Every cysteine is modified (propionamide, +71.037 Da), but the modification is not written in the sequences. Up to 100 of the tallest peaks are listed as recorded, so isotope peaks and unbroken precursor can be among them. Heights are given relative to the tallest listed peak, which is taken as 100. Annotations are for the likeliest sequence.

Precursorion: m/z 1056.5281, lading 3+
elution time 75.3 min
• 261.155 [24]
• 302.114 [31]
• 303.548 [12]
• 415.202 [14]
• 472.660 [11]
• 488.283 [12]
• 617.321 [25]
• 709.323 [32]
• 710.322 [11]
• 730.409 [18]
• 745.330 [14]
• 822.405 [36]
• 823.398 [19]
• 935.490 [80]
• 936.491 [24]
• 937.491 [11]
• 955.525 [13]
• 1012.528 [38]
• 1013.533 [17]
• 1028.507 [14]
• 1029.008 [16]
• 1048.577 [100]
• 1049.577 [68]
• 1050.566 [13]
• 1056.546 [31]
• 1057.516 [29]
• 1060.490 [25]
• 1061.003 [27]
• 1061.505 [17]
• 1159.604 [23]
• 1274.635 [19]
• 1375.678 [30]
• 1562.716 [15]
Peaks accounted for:
m/z 261.155: y2
m/z 488.283: y4
m/z 617.321: y5
m/z 730.409: y6
m/z 955.525: y8
m/z 1012.528: y9
m/z 1159.604: y10
m/z 1274.635: y11
m/z 1375.678: y12
m/z 1060.490: y20(2+)
m/z 709.323: b8
m/z 822.405: b9
m/z 935.490: b10
m/z 1048.577: b11
m/z 302.114: PGM[+15.9949] internal
m/z 415.202: LPGM[+15.9949] internal
m/z 710.322: b8 isotope
m/z 936.491: b10 isotope
m/z 937.491: b10 2nd isotope
m/z 1013.533: y9 isotope
m/z 1049.577: b11 isotope
Possible peptides:
1. TGGGEHAVLLLPGM[+15.9949]LGSGETDFGPQIENLNK (90%)
Modifications: oxidation on M14
Theoretical neutral mass: 3166.5605 Da
Mass error: +0.6 ppm
Bond coverage: 13 of 30
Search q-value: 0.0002
Protein match: Biphenyl hydrolase like (BPHL, F1MFG7)
Taxon: Bos taurus
Order not fixed by the main ion series: T1-V8, P12-E19, P24-Q25, N28-L29, N30-K31

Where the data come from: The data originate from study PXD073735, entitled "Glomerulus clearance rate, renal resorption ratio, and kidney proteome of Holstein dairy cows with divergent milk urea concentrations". Organism(s): Bos taurus. Sample conditions: strain: German Holstein; material: kidney cortex and medulla; medium: total mixed ration, 15% crude protein. The protease used was trypsin. For these measurements the instrument was Q Exactive HF.